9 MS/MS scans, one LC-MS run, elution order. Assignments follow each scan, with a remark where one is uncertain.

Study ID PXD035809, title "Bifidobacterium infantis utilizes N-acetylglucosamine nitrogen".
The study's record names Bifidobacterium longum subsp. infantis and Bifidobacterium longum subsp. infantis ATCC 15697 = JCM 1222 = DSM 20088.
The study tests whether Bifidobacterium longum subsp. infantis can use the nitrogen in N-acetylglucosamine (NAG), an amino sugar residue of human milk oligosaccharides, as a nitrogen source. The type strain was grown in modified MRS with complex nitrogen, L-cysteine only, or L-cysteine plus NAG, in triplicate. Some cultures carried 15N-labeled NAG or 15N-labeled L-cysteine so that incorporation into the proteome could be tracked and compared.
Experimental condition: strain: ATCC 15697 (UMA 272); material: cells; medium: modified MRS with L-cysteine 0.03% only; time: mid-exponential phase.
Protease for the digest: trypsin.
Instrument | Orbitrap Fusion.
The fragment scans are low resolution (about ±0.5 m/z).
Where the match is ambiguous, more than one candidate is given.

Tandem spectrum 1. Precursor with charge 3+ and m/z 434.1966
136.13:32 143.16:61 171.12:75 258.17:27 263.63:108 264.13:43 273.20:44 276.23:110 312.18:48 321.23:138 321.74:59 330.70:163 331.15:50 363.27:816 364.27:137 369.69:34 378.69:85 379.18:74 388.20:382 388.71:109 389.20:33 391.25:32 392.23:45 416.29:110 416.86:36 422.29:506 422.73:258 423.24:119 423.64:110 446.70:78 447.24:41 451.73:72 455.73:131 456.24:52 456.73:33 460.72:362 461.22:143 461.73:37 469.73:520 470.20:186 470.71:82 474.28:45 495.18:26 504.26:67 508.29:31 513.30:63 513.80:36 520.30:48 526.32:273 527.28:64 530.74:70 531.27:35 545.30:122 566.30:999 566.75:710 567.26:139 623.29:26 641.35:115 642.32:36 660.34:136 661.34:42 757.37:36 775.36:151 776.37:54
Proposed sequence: TRSEADDYSTR, 99%
Annotated peaks: y2 (276.23), y3 (363.27), y4 (526.32), y5 (641.35), y5(2+) (321.23), y6(2+) (378.69), b4 (474.28), b5 (545.30), b5(2+) (273.20), b6 (660.34), b6(2+) (330.70), b7 (775.36), b7(2+) (388.20), b8(2+) (469.73), y4-H2O (508.29), y5-H2O (623.29), b4-H2O (456.24), b7-H2O (757.37), b8-H2O(2+) (460.72), immonium Y (136.13), y3+i (364.27), b6+i (661.34), b7+i (776.37)

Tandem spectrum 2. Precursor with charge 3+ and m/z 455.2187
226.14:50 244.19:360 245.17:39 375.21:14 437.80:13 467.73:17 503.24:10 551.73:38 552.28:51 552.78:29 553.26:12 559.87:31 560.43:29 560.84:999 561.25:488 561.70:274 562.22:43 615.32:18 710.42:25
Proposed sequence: MEHHTLNAADPK, 90%
Annotated peaks: y2 (244.19), y6 (615.32), b10(2+) (560.84), y2-H2O (226.14), y7-H2O (710.42), b10-H2O(2+) (551.73)

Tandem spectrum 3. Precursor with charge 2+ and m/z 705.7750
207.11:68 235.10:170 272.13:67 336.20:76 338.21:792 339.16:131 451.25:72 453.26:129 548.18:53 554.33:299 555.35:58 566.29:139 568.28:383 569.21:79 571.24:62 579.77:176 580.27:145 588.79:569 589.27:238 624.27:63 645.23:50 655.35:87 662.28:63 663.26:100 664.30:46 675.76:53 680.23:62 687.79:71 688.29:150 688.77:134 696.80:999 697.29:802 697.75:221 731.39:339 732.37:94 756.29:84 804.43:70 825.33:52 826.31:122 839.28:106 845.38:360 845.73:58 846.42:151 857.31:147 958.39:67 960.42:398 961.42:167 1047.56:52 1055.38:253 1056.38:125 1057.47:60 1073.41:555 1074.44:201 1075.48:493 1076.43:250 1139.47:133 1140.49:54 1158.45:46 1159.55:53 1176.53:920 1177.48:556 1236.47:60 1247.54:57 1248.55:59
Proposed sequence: YATDDNYDDYR, 99%
Annotated peaks: y2 (338.21), y3 (453.26), y4 (568.28), y5 (731.39), y6 (845.38), y7 (960.42), y8 (1075.48), y9 (1176.53), y9(2+) (588.79), y10 (1247.54), y10(2+) (624.27), b2 (235.10), b3 (336.20), b4 (451.25), b5 (566.29), b6 (680.23), b8 (958.39), b9 (1073.41), b10 (1236.47), y9-H2O (1158.45), y9-NH3 (1159.55), y9-H2O(2+) (579.77), b5-H2O (548.18), b6-H2O (662.28), b6-NH3 (663.26), b7-H2O (825.33), b7-NH3 (826.31), b9-H2O (1055.38), a2 (207.11), p-H2O(2+) (696.80), y4+i (569.21), b6-NH3+i (664.30), y5+i (732.37), y7+i (961.42), b9+i (1074.44), y8+i (1076.43), y9+i (1177.48)

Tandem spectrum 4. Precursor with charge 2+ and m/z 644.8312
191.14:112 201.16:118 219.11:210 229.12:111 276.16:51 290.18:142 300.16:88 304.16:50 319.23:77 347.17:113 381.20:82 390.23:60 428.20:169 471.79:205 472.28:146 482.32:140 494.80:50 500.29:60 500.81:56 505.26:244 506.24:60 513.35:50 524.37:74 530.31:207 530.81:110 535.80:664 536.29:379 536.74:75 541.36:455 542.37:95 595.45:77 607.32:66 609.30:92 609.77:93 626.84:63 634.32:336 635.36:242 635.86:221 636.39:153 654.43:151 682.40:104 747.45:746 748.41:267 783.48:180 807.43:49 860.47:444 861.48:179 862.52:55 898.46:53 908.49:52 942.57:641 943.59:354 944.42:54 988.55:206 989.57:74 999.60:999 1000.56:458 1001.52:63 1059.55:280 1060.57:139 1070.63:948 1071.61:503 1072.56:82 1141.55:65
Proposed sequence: AFAGPYSLTSFK, 99%
Annotated peaks: y3 (381.20), y4 (482.32), y5 (595.45), y6 (682.40), y8 (942.57), y8(2+) (471.79), y9 (999.60), y9(2+) (500.29), y10 (1070.63), y10(2+) (535.80), y11(2+) (609.77), b2 (219.11), b3 (290.18), b4 (347.17), b6 (607.32), b8 (807.43), b9 (908.49), y2-H2O (276.16), b2-H2O (201.16), a2 (191.14), a4 (319.23), p-H2O(2+) (635.86), y8+i (943.59), y9+i (1000.56), y10+i (1071.61)

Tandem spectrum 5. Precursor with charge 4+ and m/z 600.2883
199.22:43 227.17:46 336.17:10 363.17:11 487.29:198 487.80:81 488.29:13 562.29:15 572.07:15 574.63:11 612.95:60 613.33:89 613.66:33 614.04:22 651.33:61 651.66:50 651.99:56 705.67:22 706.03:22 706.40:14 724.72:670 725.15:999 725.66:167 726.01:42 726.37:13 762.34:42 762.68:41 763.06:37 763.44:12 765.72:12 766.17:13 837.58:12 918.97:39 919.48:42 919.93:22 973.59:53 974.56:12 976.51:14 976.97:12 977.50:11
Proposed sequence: LLGYDPEESFHVDEEALAHAR, 90%
Annotated peaks: y16(2+) (918.97), y16(3+) (613.33), y19(3+) (725.15), y20(3+) (762.68), b2 (227.17), a2 (199.22)

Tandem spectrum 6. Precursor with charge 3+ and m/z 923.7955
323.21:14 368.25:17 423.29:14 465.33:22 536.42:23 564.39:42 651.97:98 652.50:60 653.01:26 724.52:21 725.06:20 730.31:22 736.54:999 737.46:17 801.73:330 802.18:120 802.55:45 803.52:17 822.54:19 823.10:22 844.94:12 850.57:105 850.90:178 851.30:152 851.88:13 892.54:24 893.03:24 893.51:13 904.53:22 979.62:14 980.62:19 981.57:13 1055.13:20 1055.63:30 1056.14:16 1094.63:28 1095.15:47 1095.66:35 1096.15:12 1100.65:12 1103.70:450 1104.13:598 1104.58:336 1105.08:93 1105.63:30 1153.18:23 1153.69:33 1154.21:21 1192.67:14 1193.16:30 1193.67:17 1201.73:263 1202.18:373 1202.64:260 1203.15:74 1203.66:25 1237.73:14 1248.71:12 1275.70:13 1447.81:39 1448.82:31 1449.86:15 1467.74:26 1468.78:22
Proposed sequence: GYFPVPPIDHTQDLRDDMVANLQK, 90%
Annotated peaks: y11(2+) (651.97), y15(2+) (892.54), y18(2+) (1055.13), y19(2+) (1103.70), y20(2+) (1153.18), y21(2+) (1201.73), y21(3+) (801.73), y22(3+) (850.90), b4 (465.33), b5 (564.39), b13 (1467.74), y19-H2O(2+) (1094.63), b13+i (1468.78)

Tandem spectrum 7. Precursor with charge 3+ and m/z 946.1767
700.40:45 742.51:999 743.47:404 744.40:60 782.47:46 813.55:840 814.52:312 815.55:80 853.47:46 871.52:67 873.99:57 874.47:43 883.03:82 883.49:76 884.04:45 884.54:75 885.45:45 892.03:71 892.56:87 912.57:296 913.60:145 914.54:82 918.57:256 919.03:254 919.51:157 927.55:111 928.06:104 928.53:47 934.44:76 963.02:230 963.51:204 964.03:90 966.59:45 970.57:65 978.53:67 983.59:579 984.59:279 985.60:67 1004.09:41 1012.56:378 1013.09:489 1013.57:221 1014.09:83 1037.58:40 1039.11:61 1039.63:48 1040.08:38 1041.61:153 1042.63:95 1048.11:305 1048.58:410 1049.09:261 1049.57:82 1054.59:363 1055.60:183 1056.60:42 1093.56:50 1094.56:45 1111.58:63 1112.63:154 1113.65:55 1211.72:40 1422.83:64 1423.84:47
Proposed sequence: LSGDNNVLAVAGPTISATTAAVAPLADQAK, 90%
Annotated peaks: y7 (742.51), y8 (813.55), y9 (912.57), b7 (700.40), b12 (1111.58), b15 (1422.83), b21(2+) (963.02), b23(2+) (1048.11), b23-H2O(2+) (1039.11), b19-H2O(2+) or y19-H2O(2+) (883.03), b20-H2O(2+) or y20-H2O(2+) (918.57), y20(2+) or b20(2+) (927.55), y10 or b10 (983.59), b22(2+) or y22(2+) (1012.56), b11 or y11 (1054.59), y7+i (743.47), y8+i (814.52), y9+i (913.60), b15+i (1423.84)

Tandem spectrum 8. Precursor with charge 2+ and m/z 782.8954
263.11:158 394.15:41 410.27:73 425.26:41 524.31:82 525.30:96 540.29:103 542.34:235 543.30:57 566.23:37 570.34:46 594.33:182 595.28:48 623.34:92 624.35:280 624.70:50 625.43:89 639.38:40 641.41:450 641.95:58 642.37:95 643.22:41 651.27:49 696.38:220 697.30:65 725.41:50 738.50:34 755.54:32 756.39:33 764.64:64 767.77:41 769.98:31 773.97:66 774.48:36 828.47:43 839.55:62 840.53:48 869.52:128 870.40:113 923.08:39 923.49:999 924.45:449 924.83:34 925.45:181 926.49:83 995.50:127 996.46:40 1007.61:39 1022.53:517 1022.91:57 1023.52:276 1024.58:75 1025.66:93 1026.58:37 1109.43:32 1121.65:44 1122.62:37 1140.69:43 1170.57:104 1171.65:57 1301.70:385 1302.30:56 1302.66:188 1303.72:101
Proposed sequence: DIDLLADLGVDSYR, 99%
Annotated peaks: y3 (425.26), y4 (540.29), y5 (639.38), y6 (696.38), y8 (924.45), y9 (995.50), y13(2+) (725.41), b5 (570.34), b6 (641.41), b7 (756.39), b8 (869.52), b10 (1025.66), b11 (1140.69), b6-H2O (623.34), b6-NH3 (624.35), b7-H2O (738.50), b10-H2O (1007.61), a5 (542.34), p-H2O(2+) (773.97), y6+i (697.30), y9+i (996.46), b10+i (1026.58)

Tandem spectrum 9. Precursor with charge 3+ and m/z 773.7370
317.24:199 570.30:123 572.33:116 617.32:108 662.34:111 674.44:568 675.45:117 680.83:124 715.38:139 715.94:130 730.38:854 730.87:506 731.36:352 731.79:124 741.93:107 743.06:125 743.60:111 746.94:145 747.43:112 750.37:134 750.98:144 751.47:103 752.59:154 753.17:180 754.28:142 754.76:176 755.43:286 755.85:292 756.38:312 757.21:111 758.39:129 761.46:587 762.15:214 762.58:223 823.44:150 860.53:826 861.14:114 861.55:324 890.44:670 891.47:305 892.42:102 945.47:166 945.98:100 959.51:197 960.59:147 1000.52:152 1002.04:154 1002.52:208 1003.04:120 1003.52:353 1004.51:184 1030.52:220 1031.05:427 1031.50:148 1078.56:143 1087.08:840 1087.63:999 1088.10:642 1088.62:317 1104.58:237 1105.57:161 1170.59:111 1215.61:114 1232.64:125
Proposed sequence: AMLQDM(+15.99)AILTGAQVVSDELGLK, 75%; else AM(+15.99)LQDMAILTGAQVVSDELGLK, 10%
Positional isomers that this scan does not fully resolve.
Annotated peaks (first sequence): y3 (317.24), y6 (674.44), y7 (761.46), y8 (860.53), y9 (959.51), y10 (1087.63), y14(2+) (715.38), b8 (890.44), b9 (1003.52), b10 (1104.58), b12 (1232.64), b13(2+) (680.83), b14(2+) (730.38), b16(2+) (823.44), b18(2+) (945.47), b19(2+) (1002.04), b20(2+) (1030.52), b21(2+) (1087.08), b11-H2O(2+) (572.33), y12 or b12-NH3 (1215.61), y6+i (675.45), b8+i (891.47), y9+i (960.59), b9+i (1004.51), b10+i (1105.57)